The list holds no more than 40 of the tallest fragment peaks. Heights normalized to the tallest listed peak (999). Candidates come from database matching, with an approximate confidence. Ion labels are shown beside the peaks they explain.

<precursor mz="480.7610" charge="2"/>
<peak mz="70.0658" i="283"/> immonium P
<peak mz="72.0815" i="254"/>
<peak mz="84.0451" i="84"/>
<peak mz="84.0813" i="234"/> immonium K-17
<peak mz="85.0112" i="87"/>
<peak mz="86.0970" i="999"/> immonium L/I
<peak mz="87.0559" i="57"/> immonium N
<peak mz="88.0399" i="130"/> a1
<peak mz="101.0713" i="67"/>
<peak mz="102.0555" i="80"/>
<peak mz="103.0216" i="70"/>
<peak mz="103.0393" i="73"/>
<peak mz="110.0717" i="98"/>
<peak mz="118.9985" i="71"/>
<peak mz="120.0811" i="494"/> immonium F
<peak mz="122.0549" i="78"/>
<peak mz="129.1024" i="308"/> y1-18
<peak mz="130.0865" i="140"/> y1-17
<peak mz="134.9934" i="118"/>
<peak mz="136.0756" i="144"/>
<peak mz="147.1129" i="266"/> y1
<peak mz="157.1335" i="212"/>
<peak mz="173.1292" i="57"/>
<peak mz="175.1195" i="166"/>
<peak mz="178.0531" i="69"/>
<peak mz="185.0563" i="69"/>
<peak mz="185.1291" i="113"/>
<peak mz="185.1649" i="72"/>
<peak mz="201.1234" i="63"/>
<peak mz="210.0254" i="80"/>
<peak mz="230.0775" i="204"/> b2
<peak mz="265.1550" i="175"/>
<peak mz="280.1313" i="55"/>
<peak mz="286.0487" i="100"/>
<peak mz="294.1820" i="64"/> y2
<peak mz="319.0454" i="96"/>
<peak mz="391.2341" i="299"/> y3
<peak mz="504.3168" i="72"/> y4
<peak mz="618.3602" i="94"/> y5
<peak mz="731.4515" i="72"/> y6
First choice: DNINLPFK - 99%
Modified residues: none; Chemical formula: C44H69N11O13; Error: -0.2 ppm; Explained intensity: 59%; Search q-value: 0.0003; Source protein: AP-2 complex subunit mu (APM4, Q99186); Protein positions: 335-342; Protein's organism: Saccharomyces cerevisiae; Order not shown by the fragments: D1-N2

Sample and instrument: The study covers Chlamydomonas reinhardtii and Saccharomyces cerevisiae. Recorded for this sample: material: cell lysate; medium: full medium with 2% glucose; extract: GFP-Trap co-immunoprecipitation, on-bead tryptic digest. The protease used was trypsin. Mass spectrometer used: Q Exactive HF. The software merged each recognised isotope cluster into one peak at charge 1.